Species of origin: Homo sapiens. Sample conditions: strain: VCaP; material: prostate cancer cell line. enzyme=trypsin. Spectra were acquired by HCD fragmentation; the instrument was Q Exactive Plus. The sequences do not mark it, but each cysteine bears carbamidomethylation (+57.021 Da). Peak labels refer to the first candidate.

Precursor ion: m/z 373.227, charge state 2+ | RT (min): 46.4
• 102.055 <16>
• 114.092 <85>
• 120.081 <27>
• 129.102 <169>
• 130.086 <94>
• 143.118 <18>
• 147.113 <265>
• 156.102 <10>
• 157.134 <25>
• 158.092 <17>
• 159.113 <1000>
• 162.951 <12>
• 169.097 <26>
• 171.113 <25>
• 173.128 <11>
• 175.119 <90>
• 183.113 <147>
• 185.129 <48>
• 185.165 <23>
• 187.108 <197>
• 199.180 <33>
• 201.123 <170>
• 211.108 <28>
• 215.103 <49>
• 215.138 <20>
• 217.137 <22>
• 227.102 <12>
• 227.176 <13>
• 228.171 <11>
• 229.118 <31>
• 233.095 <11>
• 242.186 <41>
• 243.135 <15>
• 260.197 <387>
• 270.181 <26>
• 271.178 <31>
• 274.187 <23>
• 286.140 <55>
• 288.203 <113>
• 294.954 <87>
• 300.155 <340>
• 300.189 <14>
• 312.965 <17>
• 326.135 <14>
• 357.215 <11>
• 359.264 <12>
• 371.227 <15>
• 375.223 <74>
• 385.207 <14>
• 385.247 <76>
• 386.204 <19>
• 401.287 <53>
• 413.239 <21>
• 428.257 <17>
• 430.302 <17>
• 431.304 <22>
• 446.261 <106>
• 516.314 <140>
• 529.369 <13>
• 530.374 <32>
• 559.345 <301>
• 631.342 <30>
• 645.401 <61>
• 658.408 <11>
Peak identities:
129.102 y1-H2O
130.086 y1-NH3
147.113 y1
157.134 int. LA-CO
159.113 a2
169.097 b2-H2O
185.129 int. LA
187.108 b2
201.123 int. DI-CO
229.118 int. DI
242.186 y2-H2O
260.197 y2
300.155 int. LAD
300.189 b3
357.215 y3-H2O
371.227 b4
375.223 y3
413.239 int. LADI
446.261 y4
559.345 y5
658.408 y6
Call: SVLADIK 99%
PTMs: none; Theoretical neutral mass: 744.4382 Da; Matched intensity: 68%; From protein: Transcriptional regulator ATRX (ATRX, P46100); Protein positions: 397-403; Taxon: Homo sapiens; Measured neutral mass: 744.439 Da
Apparently also in the isolation window: VDVAVLK/2 at m/z 372.24, with b2 215.103, y3 359.264, b4 385.207, y4 430.302, y5 529.369